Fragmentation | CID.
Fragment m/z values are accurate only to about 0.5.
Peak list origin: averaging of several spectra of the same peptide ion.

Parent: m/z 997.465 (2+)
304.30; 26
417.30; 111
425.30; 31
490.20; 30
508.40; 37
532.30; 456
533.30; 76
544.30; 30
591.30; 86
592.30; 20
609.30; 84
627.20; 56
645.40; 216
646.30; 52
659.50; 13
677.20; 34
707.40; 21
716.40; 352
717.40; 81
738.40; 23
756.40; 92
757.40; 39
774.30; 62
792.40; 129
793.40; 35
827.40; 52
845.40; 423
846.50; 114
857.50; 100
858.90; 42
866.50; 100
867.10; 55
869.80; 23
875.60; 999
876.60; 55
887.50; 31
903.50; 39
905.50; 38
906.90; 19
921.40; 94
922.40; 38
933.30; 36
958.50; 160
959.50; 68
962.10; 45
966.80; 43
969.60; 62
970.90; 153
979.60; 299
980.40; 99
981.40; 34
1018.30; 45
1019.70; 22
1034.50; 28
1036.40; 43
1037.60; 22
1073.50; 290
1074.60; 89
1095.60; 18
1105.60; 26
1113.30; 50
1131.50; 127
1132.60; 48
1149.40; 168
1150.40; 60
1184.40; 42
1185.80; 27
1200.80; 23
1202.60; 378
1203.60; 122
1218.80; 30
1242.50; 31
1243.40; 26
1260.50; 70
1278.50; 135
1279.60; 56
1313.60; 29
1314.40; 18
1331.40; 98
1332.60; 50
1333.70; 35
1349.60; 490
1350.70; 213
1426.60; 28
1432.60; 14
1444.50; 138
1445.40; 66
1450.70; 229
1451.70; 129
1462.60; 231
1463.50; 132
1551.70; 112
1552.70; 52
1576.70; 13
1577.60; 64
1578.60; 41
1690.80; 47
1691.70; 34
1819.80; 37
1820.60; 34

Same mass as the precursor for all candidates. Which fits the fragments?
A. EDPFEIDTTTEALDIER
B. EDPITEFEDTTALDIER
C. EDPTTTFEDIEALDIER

C (EDPTTTFEDIEALDIER). Matches among the b and y ions: 17 for A, 14 for B and 25 for C.

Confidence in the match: 99%
Peak labels: 304.30 = y2, 417.30 = y3, 425.30 = b4-18, 532.30 = y4, 533.30 = y4 13C, 544.30 = b5, 645.40 = y5, 646.30 = y5 13C, 716.40 = y6, 717.40 = y6 13C, 774.30 = b7-18, 792.40 = b7, 793.40 = b7 13C, 827.40 = y7-18, 845.40 = y7, 846.50 = y7 13C, 866.50 = y15-18(2+), 875.60 = y15(2+), 903.50 = b8-18, 921.40 = b8, 922.40 = b8 13C, 958.50 = y8, 959.50 = y8 13C, 1018.30 = b9-18, 1036.40 = b9, 1037.60 = b9 13C, 1073.50 = y9, 1074.60 = y9 13C, 1131.50 = b10-18, 1132.60 = b10-18 13C, 1149.40 = b10, 1150.40 = b10 13C, 1202.60 = y10, 1203.60 = y10 13C, 1260.50 = b11-18, 1278.50 = b11, 1279.60 = b11 13C, 1349.60 = y11 or b12, 1432.60 = y12-18, 1450.70 = y12, 1451.70 = y12 13C, 1462.60 = b13, 1463.50 = b13 13C, 1551.70 = y13, 1552.70 = y13 13C, 1577.60 = b14, 1578.60 = b14 13C, 1690.80 = b15, 1691.70 = b15 13C, 1819.80 = b16